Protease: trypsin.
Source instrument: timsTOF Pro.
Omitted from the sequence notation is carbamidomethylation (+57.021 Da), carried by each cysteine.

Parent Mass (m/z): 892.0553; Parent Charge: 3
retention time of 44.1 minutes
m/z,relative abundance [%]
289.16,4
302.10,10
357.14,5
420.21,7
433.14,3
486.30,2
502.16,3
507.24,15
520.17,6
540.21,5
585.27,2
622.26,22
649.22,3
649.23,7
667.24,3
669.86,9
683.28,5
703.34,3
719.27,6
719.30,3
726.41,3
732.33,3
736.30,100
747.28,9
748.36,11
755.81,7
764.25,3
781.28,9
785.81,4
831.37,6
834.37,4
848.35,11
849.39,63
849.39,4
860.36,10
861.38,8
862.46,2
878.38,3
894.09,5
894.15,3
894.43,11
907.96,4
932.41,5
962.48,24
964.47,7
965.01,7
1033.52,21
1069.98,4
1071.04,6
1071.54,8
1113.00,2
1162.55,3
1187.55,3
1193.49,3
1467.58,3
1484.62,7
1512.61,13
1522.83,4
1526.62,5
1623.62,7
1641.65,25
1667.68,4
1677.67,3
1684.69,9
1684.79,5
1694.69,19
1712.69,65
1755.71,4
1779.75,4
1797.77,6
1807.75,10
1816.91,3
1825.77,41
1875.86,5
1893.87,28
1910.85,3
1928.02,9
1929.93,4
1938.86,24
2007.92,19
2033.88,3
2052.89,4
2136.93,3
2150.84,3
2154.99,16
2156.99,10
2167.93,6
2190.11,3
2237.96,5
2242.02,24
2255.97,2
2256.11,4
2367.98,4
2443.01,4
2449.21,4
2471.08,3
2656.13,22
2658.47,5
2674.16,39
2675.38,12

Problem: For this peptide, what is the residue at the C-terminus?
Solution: It is arginine (R).

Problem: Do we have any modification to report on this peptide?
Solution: Nope.

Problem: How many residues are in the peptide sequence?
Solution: 24 residues long.

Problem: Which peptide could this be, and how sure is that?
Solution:
- ADDMSFNPTRDDFEALLNDSMGGR	0.99

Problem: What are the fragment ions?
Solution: {"289.16": "y3", "420.21": "y4", "507.24": "y5", "622.26": "y6", "736.30": "y7", "849.39": "y8", "962.48": "y9", "1033.52": "y10", "1162.55": "y11", "1893.87": "y17", "2007.92": "y18", "2154.99": "y19", "2242.02": "y20", "302.10": "b3", "433.14": "b4", "520.17": "b5", "667.24": "b6", "781.28": "b7", "683.28": "b12^2+", "1512.61": "b13", "1641.65": "b14", "1712.69": "b15", "1825.77": "b16", "1938.86": "b17", "2052.89": "b18", "2167.93": "b19", "1193.49": "b21^2+", "2443.01": "b22", "719.27": "y7-17", "831.37": "y8-18", "1875.86": "y17-18", "1113.00": "y20-17^2+", "2471.08": "y22-17", "502.16": "b5-18", "649.23": "b6-18", "764.25": "b7-17", "1623.62": "b14-18", "1694.69": "b15-18", "848.35": "b15-17^2+", "1807.75": "b16-18", "2237.96": "b20-17", "2367.98": "b21-18", "1484.62": "a13", "1684.69": "a15", "1797.77": "a16", "1910.85": "a17", "2674.16": "prec", "732.33": "PTRDDF internal"}

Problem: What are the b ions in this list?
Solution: b3, b4, b5, b6, b7, b12, b13, b14, b15, b16, b17, b18, b19, b21 and b22.

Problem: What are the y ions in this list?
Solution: y3, y4, y5, y6, y7, y8, y9, y10, y11, y17, y18, y19 and y20.

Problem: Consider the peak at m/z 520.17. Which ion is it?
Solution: The annotation at m/z 520.17 is b5, which stands for the first 5 residues (ADDMS), charge 1+.